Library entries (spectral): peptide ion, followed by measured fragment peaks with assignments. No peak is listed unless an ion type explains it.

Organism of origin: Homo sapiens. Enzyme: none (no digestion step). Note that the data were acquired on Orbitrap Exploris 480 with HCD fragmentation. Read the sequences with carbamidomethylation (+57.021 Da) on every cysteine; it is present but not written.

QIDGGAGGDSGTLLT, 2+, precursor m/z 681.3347
120.066(2037) y1
214.155(4846) a2
215.139(4835) y2-H2O
225.125(1721) b2-NH3
230.078(1354) DGG internal
233.149(5855) y2
242.151(1808) b2
301.116(1260) DGGA internal
328.222(995) y3-H2O
397.173(1820) b4-NH3
454.192(4450) b5-NH3
525.236(2333) b6-NH3
542.264(2653) b6
599.289(1369) b7
753.322(1688) b9-H2O
771.334(1718) b9
840.348(1109) b10-H2O
915.387(2135) b11
998.420(10000) b12-H2O
1016.434(3398) b12
1111.525(2649) b13-H2O
1129.517(1314) b13
Confidence: 99%

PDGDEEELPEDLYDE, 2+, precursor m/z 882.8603
130.050(1204) y1-H2O
136.076(10000) imm. Y
148.061(2281) y1
199.108(477) PE-CO internal
201.124(544) DL-CO internal
209.092(474) PE-H2O internal
213.087(870) b2
227.101(1588) PE internal
229.118(726) DL internal
241.083(878) EE-H2O internal
245.075(1637) y2-H2O
251.103(791) YD-CO internal
259.094(1007) EE internal
263.087(5190) y2
270.108(1006) b3
279.097(2311) YD internal
342.130(9526) PED internal
367.125(1075) b4-H2O
385.135(5229) b4
392.182(790) DLY internal
426.152(1349) y3
455.213(4744) LPED internal
496.169(1208) b5-H2O
514.175(2810) b5
615.225(718) a6
618.277(2002) PEDLY internal
625.214(1026) b6-H2O
643.219(2771) b6
733.304(3223) PEDLYD internal
744.263(715) a7
754.256(1421) b7-H2O
772.261(5635) b7
862.344(792) y7-H2O
867.333(1550) b8-H2O
880.359(5283) y7
885.346(7769) b8
993.443(869) y8
1226.462(3093) b11
1339.545(1130) b12
Confidence: 90%

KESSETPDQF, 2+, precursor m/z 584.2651
120.081(8055) imm. F
166.086(8037) y1
185.092(1479) PD-CO internal
213.087(6603) PD internal
240.134(1523) b2-H2O
244.093(1040) DQ internal
258.144(851) b2
276.134(3121) y2-H2O
277.117(3815) y2-NH3
294.145(1212) y2
323.135(773) b6-NH3(2+)
341.145(5041) PDQ internal
345.178(744) b3
392.145(1720) y3-NH3
405.159(1138) SSET internal
428.689(730) b8-H2O(2+)
489.198(3188) y4-NH3
506.224(2799) y4
543.237(894) b5-H2O
561.252(2635) b5
607.277(635) y5
634.303(1941) a6
644.289(5947) b6-H2O
662.300(10000) b6
856.370(1052) b8-H2O
874.377(5537) b8
984.427(912) b9-H2O
1002.442(1876) b9
Confidence: 99%

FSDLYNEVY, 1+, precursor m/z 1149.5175
120.081(3774) imm. F
136.076(4080) imm. Y
182.081(932) y1
235.108(997) b2
281.150(618) y2
298.140(615) SDL-H2O internal
316.151(2578) SDL internal
325.150(1074) NEV-H2O internal
343.161(3657) NEV internal
350.135(10000) b3
391.198(829) LYN internal
392.182(895) y3-H2O
407.156(5576) YNE internal
435.223(3660) a4
463.219(2722) b4
479.217(1265) SDLY internal
506.225(1525) y4-H2O
520.239(1197) LYNE internal
598.289(1975) a5
608.270(978) b5-H2O
626.283(1445) b5
723.298(1643) b6-NH3
740.323(899) b6
851.355(792) b7-H2O
852.339(805) b7-NH3
869.367(2495) b7
Confidence: 99%